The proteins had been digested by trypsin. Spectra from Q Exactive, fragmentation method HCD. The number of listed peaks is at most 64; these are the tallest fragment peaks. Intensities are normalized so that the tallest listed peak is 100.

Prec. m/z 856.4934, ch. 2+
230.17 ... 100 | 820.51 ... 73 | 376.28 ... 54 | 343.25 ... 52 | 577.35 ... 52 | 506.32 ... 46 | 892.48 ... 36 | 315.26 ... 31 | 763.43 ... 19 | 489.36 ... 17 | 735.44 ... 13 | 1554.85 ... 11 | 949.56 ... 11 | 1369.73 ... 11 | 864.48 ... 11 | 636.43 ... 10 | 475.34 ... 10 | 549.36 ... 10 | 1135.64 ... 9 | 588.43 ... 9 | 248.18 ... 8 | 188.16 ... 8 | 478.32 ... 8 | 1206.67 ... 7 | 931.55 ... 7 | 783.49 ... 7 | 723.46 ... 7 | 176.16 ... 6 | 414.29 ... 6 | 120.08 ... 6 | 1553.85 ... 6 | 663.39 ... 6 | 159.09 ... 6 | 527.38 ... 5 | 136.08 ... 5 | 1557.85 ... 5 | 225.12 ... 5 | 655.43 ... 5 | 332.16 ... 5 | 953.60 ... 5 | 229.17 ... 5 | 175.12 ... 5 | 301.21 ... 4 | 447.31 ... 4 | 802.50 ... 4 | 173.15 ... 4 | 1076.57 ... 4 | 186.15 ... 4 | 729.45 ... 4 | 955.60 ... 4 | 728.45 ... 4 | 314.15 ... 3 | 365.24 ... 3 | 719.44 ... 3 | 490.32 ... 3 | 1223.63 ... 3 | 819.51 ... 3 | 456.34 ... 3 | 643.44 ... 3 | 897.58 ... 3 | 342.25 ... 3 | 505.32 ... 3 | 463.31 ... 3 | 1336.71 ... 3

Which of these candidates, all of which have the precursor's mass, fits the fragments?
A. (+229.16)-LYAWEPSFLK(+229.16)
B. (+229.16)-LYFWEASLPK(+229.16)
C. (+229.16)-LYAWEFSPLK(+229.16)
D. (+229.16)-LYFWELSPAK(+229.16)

(+229.16)-LYAWEPSFLK(+229.16) (A).

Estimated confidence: 0.99
Explained peaks:
| m/z | ion |
|---|---|
| 376.28 | y1 |
| 489.36 | y2 |
| 636.43 | y3 |
| 723.46 | y4 |
| 820.51 | y5 |
| 949.56 | y6 |
| 1135.64 | y7 |
| 1206.67 | y8 |
| 1369.73 | y9 |
| 343.25 | b1 |
| 506.32 | b2 |
| 577.35 | b3 |
| 763.43 | b4 |
| 892.48 | b5 |
| 1076.57 | b7 |
| 1223.63 | b8 |
| 1336.71 | b9 |
| 802.50 | y5-H2O |
| 931.55 | y6-H2O |
| 315.26 | a1 |
| 478.32 | a2 |
| 549.36 | a3 |
| 735.44 | a4 |
| 864.48 | a5 |
| 314.15 | int PSF-H2O |
| 332.16 | int PSF |
| 120.08 | Imm-F |
| 136.08 | Imm-Y |
| 159.09 | Imm-W |
| 230.17 | tag ion |